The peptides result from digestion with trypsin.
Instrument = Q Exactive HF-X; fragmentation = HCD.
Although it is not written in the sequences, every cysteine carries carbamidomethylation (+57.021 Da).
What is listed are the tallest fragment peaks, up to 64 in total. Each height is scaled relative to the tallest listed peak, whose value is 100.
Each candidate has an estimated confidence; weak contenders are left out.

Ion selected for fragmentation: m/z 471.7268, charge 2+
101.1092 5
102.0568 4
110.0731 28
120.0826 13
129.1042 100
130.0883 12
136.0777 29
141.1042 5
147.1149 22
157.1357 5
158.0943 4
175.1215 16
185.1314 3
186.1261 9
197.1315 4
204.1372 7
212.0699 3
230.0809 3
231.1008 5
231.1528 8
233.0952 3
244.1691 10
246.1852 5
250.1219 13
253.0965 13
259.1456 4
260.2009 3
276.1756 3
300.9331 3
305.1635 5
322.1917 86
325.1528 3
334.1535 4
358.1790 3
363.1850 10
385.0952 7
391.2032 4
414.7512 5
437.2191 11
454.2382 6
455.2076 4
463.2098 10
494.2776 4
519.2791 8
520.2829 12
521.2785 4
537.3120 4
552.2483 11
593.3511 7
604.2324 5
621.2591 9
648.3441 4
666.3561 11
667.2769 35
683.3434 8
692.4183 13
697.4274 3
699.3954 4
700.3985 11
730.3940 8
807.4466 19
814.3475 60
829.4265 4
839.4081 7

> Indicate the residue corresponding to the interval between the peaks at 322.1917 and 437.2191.
It works out to 115.0274, which fits aspartate (D) (residue mass 115.0269).

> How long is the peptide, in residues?
Its length is 7 residues.

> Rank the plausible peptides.
#1 KFDDDFR, 99%

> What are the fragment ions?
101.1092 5 a1
102.0568 4 ?
110.0731 28 ?
120.0826 13 Imm-F
129.1042 100 ?
130.0883 12 ?
136.0777 29 ?
141.1042 5 ?
147.1149 22 ?
157.1357 5 ?
158.0943 4 y1-NH3
175.1215 16 y1
185.1314 3 ?
186.1261 9 ?
197.1315 4 ?
204.1372 7 ?
212.0699 3 ?
230.0809 3 ?
231.1008 5 ?
231.1528 8 ?
233.0952 3 ?
244.1691 10 ?
246.1852 5 ?
250.1219 13 ?
253.0965 13 ?
259.1456 4 b2-NH3
260.2009 3 ?
276.1756 3 b2
300.9331 3 ?
305.1635 5 y2-NH3
322.1917 86 y2
325.1528 3 ?
334.1535 4 ?
358.1790 3 ?
363.1850 10 ?
385.0952 7 ?
391.2032 4 b3
414.7512 5 ?
437.2191 11 y3
454.2382 6 ?
455.2076 4 ?
463.2098 10 precursor-NH3(2+)
494.2776 4 ?
519.2791 8 ?
520.2829 12 ?
521.2785 4 ?
537.3120 4 ?
552.2483 11 y4
593.3511 7 ?
604.2324 5 b5-NH3
621.2591 9 b5
648.3441 4 ?
666.3561 11 ?
667.2769 35 y5
683.3434 8 ?
692.4183 13 ?
697.4274 3 ?
699.3954 4 ?
700.3985 11 ?
730.3940 8 ?
807.4466 19 ?
814.3475 60 y6
829.4265 4 ?
839.4081 7 ?

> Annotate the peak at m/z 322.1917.
What appears at m/z 322.1917 is y2, namely the last 2 residues (FR), charge 1+.

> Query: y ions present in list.
y1, y2, y3, y4, y5 and y6.

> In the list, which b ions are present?
b2, b3 and b5.

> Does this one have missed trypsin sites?
The count is 1, after K1.